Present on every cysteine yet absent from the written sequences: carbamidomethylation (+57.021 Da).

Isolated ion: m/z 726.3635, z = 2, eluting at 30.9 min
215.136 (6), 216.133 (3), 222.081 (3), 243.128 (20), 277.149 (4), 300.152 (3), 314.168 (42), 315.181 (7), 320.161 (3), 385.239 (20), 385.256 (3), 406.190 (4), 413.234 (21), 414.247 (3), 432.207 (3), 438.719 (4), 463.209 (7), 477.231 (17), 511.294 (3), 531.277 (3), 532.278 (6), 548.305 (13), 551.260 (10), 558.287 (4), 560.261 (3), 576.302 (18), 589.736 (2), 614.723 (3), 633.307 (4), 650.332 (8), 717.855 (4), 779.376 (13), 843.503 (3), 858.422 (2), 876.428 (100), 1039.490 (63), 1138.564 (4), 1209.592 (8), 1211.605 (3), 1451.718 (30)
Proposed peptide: LEAVYPEVESTSK (0.99)
Mass error: -4.6 ppm | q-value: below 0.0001 | Neutral mass: 1450.712 Da
What each peak is: 876.428: y(8) | 1039.490: y(9) | 314.168: b(3) | 1451.718: prec | 413.234: b(4) | 576.302: b(5) | 779.376: y(7) | 548.305: a(5) | 551.260: y(5) | 650.332: y(6) | 1209.592: y(11) | 215.136: a(2) | 438.719: y(8)++ | 717.855: prec-NH3++ | 633.307: y(6)-NH3 | 1138.564: y(10) | 558.287: b(5)-H2O | 300.152: int EAV | 216.133: y(2)-H2O | 858.422: y(8)-H2O

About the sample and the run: Cleaved with trypsin.